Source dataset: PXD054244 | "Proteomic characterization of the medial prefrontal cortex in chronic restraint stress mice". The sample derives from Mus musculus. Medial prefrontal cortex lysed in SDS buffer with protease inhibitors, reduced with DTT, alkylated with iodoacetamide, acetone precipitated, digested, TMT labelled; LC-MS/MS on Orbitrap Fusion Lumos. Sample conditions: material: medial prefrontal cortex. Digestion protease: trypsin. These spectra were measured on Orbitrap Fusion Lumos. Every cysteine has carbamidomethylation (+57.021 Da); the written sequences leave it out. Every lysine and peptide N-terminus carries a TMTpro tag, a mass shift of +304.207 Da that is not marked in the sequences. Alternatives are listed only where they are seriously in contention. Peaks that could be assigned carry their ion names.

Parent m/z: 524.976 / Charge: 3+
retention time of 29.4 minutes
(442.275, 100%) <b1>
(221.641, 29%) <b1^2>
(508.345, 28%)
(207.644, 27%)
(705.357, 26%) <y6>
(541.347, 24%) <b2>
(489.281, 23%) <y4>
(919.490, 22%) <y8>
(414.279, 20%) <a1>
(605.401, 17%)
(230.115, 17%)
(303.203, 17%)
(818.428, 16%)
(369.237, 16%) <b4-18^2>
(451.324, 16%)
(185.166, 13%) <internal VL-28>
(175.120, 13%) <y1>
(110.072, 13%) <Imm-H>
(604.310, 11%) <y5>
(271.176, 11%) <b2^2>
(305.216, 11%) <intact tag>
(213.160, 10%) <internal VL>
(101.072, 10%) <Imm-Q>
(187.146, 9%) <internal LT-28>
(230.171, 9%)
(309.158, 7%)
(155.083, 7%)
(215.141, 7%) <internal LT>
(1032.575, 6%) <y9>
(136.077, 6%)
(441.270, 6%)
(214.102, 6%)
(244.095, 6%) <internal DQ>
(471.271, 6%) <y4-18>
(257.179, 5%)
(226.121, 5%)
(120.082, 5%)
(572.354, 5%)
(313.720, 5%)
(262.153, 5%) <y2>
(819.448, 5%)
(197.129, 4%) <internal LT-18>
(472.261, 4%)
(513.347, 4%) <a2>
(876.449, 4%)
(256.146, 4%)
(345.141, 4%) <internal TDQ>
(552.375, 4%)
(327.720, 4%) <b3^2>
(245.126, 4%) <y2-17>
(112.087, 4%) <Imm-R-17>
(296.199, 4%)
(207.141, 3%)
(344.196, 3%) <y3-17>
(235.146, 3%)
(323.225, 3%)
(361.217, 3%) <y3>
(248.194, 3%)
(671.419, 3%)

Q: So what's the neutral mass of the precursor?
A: 1571.906 Da, the result of (m/z minus 1.00728) times 3.

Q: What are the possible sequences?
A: HVLTLTDQVSR, probability 99%